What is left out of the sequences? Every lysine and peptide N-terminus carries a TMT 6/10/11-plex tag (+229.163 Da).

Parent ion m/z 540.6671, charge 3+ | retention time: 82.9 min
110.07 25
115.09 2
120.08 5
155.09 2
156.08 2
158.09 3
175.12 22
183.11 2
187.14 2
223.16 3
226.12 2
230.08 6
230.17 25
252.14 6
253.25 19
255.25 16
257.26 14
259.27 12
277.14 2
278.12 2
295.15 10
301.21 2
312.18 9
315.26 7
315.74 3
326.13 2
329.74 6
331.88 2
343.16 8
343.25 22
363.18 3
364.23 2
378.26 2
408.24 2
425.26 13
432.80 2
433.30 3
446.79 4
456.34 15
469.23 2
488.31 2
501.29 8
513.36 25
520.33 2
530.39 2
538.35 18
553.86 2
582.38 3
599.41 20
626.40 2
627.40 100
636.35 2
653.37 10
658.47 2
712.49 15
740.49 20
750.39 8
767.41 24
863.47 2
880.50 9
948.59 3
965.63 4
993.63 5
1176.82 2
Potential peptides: {"LLGNLLNDILHR": "firm, 99%"}
Molecular formula: C70[13C]4H127N20[15N]O19
Theoretical neutral mass: 1618.9722 Da
Backbone bonds with an ion: 11 of 11
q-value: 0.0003
Organism: Pisum sativum
Precursor neutral mass: 1618.979 Da
Peak labels: 110.07 [imm. H]; 158.09 [y(1)-NH3]; 175.12 [y(1)]; 230.08 [internal-ND]; 230.17 [cleaved tag]; 295.15 [y(2)-NH3]; 312.18 [y(2)]; 315.26 [a(1)]; 343.16 [internal-LND]; 343.25 [b(1)]; 364.23 [internal-ILH]; 408.24 [y(3)-NH3]; 425.26 [y(3)]; 456.34 [b(2)]; 513.36 [b(3)]; 538.35 [y(4)]; 599.41 [a(4)]; 627.40 [b(4)]; 636.35 [y(5)-NH3]; 653.37 [y(5)]; 712.49 [a(5)]; 740.49 [b(5)]; 750.39 [y(6)-NH3]; 767.41 [y(6)]; 863.47 [y(7)-NH3]; 880.50 [y(7)]

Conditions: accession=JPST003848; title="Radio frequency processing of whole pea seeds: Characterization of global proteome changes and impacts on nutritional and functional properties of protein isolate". The sample was taken from Lathyrus oleraceus subsp. oleraceus. Proteins were subjected to digestion with trypsin. Acquisition was done on Q Exactive.